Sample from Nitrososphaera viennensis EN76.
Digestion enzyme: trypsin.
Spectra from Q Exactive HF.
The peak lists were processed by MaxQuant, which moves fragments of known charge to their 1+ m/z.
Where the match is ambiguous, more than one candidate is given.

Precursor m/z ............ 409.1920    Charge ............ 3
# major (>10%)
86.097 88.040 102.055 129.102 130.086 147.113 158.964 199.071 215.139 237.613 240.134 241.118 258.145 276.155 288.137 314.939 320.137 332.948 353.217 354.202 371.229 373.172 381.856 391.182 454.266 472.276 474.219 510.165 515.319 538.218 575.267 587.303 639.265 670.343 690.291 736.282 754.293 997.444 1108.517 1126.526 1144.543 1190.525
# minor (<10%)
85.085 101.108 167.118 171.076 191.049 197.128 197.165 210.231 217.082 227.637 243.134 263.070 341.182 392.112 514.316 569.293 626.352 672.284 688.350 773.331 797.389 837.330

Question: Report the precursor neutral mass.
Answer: 1224.554 Da, where the mass equals 3 times (m/z − 1.00728).

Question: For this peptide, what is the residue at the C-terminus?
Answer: That is lysine (K).

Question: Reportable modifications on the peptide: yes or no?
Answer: Yes. What should be reported: oxidation on M7.

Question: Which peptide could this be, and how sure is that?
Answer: KELTDTM(+15.99)DEK (0.99)

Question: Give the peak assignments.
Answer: [(147.113, "y1+"), (276.155, "y2+"), (391.182, "y3+"), (538.218, "y4+"), (639.265, "y5+"), (320.137, "y5++"), (754.293, "y6+"), (258.145, "b2+"), (371.229, "b3+"), (472.276, "b4+"), (587.303, "b5+"), (688.350, "b6+"), (129.102, "y1-H2O+"), (130.086, "y1-NH3+"), (373.172, "y3-H2O+"), (474.219, "y4-CH4SO+"), (575.267, "y5-CH4SO+"), (288.137, "y5-CH4SO++"), (690.291, "y6-CH4SO+"), (736.282, "y6-H2O+"), (837.330, "y7-H2O+"), (240.134, "b2-H2O+"), (241.118, "b2-NH3+"), (353.217, "b3-H2O+"), (354.202, "b3-NH3+"), (454.266, "b4-H2O+"), (227.637, "b4-H2O++"), (569.293, "b5-H2O+"), (670.343, "b6-H2O+"), (101.108, "a1+"), (197.128, "internal LT-H2O"), (199.071, "internal TD-H2O"), (215.139, "internal LT"), (217.082, "internal TD"), (243.134, "internal EL"), (263.070, "internal M(+15.99)D"), (392.112, "internal M(+15.99)DE"), (86.097, "imm(L/I)"), (88.040, "imm(D)"), (102.055, "imm(E)")]

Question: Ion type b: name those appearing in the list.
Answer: b2, b3, b4, b5 and b6.